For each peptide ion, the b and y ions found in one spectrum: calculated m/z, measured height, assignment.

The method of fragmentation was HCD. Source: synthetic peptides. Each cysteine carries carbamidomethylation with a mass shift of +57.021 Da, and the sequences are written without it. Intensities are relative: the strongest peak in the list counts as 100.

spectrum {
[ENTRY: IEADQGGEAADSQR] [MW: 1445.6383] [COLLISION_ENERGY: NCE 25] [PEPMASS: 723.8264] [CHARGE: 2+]
175.119|10 [y1]
243.134|76 [b2]
303.178|4 [y2]
314.171|28 [b3]
390.210|26 [y3]
429.198|24 [b4]
505.237|31 [y4]
509.731|14 [y10(2+)]
557.257|22 [b5]
567.245|7 [y11(2+)]
576.274|33 [y5]
602.763|57 [y12(2+)]
614.278|9 [b6]
647.311|43 [y6]
667.284|19 [y13(2+)]
671.299|3 [b7]
776.353|14 [y7]
800.342|11 [b8]
833.375|36 [y8]
871.379|7 [b9]
890.396|100 [y9]
942.416|7 [b10]
1018.455|37 [y10]
1057.443|4 [b11]
1133.482|30 [y11]
1204.519|48 [y12]
1333.562|4 [y13]
}

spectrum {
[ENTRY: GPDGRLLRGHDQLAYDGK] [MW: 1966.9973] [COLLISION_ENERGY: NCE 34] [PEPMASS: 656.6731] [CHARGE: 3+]
147.113|24 [y1]
155.081|3 [b2]
204.134|100 [y2]
270.108|3 [b3]
319.161|22 [y3]
327.130|1 [b4]
433.254|3 [b8(2+)]
461.764|1 [b9(2+)]
482.225|9 [y4]
483.231|5 [b5]
530.294|6 [b10(2+)]
553.262|6 [y5]
587.807|59 [b11(2+)]
596.315|1 [b6]
651.837|22 [b12(2+)]
666.346|2 [y6]
686.852|1 [y12(2+)]
708.379|12 [b13(2+)]
709.399|4 [b7]
743.394|2 [y13(2+)]
743.897|24 [b14(2+)]
794.404|3 [y7]
825.429|8 [b15(2+)]
882.942|48 [b16(2+)]
907.469|1 [y16(2+)]
909.431|1 [y8]
911.453|8 [b17(2+)]
1103.512|1 [y10]
1174.608|1 [b11]
}

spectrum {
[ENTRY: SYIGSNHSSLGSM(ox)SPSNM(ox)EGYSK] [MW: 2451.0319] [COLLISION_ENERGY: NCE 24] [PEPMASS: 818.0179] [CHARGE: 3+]
147.113|4 [y1]
234.145|21 [y2]
251.103|63 [b2]
364.187|12 [b3]
397.208|4 [y3]
421.208|2 [b4]
422.679|1 [y7(2+)]
454.230|13 [y4]
466.195|1 [y8(2+)]
508.240|1 [b5]
514.721|89 [y9(2+)]
523.749|1 [b10(2+)]
552.259|3 [b11(2+)]
558.237|27 [y10(2+)]
583.272|10 [y5]
595.775|8 [b12(2+)]
622.283|1 [b6]
631.755|11 [y11(2+)]
669.293|12 [b13(2+)]
675.271|7 [y12(2+)]
712.809|21 [b14(2+)]
730.308|8 [y6]
759.342|4 [b7]
760.324|5 [y14(2+)]
761.336|2 [b15(2+)]
803.840|1 [y15(2+)]
804.852|2 [b16(2+)]
844.351|9 [y7]
846.374|3 [b8]
847.356|2 [y16(2+)]
861.873|2 [b17(2+)]
915.885|2 [y17(2+)]
931.383|14 [y8]
933.406|10 [b9]
935.391|4 [b18(2+)]
972.907|4 [y18(2+)]
999.912|2 [b19(2+)]
1016.423|8 [y19(2+)]
1028.423|100 [b20(2+)]
1028.435|100 [y9]
1044.933|66 [y20(2+)]
1046.490|21 [b10]
1101.476|52 [y21(2+)]
1103.512|17 [b11]
1109.954|2 [b21(2+)]
1115.467|44 [y10]
1153.470|1 [b22(2+)]
1183.007|1 [y22(2+)]
1190.544|10 [b12]
1262.503|4 [y11]
1337.579|10 [b13]
1349.535|2 [y12]
1424.611|18 [b14]
1519.640|1 [y14]
1606.672|1 [y15]
1608.696|1 [b16]
}

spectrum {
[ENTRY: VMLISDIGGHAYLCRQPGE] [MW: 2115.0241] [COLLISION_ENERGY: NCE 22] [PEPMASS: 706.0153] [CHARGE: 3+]
148.060|1 [y1]
231.116|38 [b2]
302.135|5 [y3]
344.200|23 [b3]
457.284|6 [b4]
586.294|1 [y5]
629.318|8 [b12(2+)]
644.299|1 [y11(2+)]
659.343|2 [b6]
672.809|8 [y12(2+)]
729.351|8 [y13(2+)]
746.325|4 [y6]
786.865|11 [y14(2+)]
830.381|69 [y15(2+)]
859.409|2 [y7]
886.923|53 [y16(2+)]
907.956|5 [b16(2+)]
943.465|100 [y17(2+)]
1008.985|8 [y18(2+)]
1022.472|1 [y8]
1094.566|1 [b11]
}

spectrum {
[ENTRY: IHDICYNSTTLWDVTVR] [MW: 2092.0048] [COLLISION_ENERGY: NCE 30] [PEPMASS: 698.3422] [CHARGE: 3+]
175.119|14 [y1]
251.150|19 [b2]
274.187|4 [y2]
366.177|15 [b3]
375.235|15 [y3]
458.703|3 [b7(2+)]
474.303|38 [y4]
479.261|10 [b4]
502.219|9 [b8(2+)]
589.330|57 [y5]
639.292|19 [b5]
775.410|100 [y6]
802.355|15 [b6]
888.494|31 [y7]
916.398|16 [b7]
989.541|34 [y8]
1003.430|6 [b8]
1090.589|9 [y9]
1104.478|2 [b9]
1177.621|6 [y10]
1205.526|3 [b10]
}

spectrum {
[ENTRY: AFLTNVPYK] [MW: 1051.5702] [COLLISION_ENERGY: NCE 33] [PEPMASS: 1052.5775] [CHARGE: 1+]
147.113|14 [y1]
219.113|35 [b2]
310.176|23 [y2]
332.197|24 [b3]
407.229|100 [y3]
433.245|13 [b4]
506.297|16 [y4]
547.287|12 [b5]
620.340|5 [y5]
646.356|19 [b6]
721.388|5 [y6]
834.472|2 [y7]
}

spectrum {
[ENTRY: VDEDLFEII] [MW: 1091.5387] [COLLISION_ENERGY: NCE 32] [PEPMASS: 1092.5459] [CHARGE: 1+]
132.102|10 [y1]
215.103|44 [b2]
245.186|13 [y2]
344.145|35 [b3]
459.172|100 [b4]
572.256|46 [b5]
719.325|32 [b6]
848.367|20 [b7]
}

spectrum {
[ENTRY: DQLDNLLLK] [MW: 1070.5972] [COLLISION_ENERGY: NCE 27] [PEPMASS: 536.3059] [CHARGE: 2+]
147.113|14 [y1]
244.093|65 [b2]
260.197|15 [y2]
357.177|5 [b3]
373.281|8 [y3]
414.763|1 [y7(2+)]
472.204|1 [b4]
478.792|3 [y8(2+)]
486.365|3 [y4]
586.247|1 [b5]
600.408|13 [y5]
699.331|2 [b6]
715.435|54 [y6]
812.415|2 [b7]
828.519|100 [y7]
956.578|2 [y8]
}

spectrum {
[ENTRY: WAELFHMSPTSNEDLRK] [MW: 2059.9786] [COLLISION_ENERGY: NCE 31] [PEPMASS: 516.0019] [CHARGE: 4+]
147.113|19 [y1]
208.653|14 [y3(2+)]
258.124|21 [b2]
266.166|11 [y4(2+)]
303.214|4 [y2]
330.687|5 [y5(2+)]
387.709|22 [y6(2+)]
416.298|55 [y3]
431.225|19 [y7(2+)]
472.230|16 [y12(3+)]
481.749|5 [y8(2+)]
500.250|3 [b4]
501.729|4 [b8(2+)]
521.252|28 [y13(3+)]
530.275|71 [y9(2+)]
531.325|67 [y4]
558.947|18 [y14(3+)]
573.791|60 [y10(2+)]
601.961|34 [y15(3+)]
625.640|100 [y16(3+)]
639.311|43 [y11(2+)]
660.367|52 [y5]
707.841|41 [y12(2+)]
774.410|42 [y6]
781.375|30 [y13(2+)]
837.917|11 [y14(2+)]
861.442|47 [y7]
962.490|20 [y8]
1059.543|14 [y9]
}

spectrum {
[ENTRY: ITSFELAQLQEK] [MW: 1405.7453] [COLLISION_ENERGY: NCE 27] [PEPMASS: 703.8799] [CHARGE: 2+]
147.113|5 [y1]
215.139|34 [b2]
276.155|10 [y2]
302.171|4 [b3]
404.214|14 [y3]
449.239|3 [b4]
479.764|1 [y8(2+)]
517.298|24 [y4]
553.298|5 [y9(2+)]
578.282|13 [b5]
596.814|3 [y10(2+)]
645.357|29 [y5]
647.338|4 [y11(2+)]
691.366|5 [b6]
716.394|67 [y6]
762.403|4 [b7]
829.478|63 [y7]
890.462|5 [b8]
958.520|54 [y8]
1003.546|3 [b9]
1105.589|34 [y9]
1131.604|1 [b10]
1192.621|100 [y10]
1293.668|28 [y11]
}

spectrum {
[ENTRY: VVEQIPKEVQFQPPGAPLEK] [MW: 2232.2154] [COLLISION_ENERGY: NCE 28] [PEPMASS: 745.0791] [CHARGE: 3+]
147.113|3 [y1]
199.144|12 [b2]
328.187|3 [b3]
356.205|6 [y7(2+)]
404.732|36 [y8(2+)]
456.245|9 [b4]
486.292|10 [y4]
569.329|13 [b5]
575.827|3 [b10(2+)]
614.351|3 [y6]
711.404|16 [y7]
808.456|100 [y8]
832.954|13 [y15(2+)]
889.496|2 [y16(2+)]
936.515|2 [y9]
953.525|3 [y17(2+)]
1018.047|7 [y18(2+)]
1022.588|3 [b9]
1150.647|7 [b10]
}

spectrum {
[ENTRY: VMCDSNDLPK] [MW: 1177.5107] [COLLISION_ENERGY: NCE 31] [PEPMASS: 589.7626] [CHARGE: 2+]
147.113|23 [y1]
231.116|23 [b2]
244.166|65 [y2]
357.250|14 [y3]
391.147|3 [b3]
474.708|16 [y8(2+)]
540.228|14 [y9(2+)]
586.320|3 [y5]
673.352|26 [y6]
788.378|42 [y7]
948.409|100 [y8]
1079.450|15 [y9]
}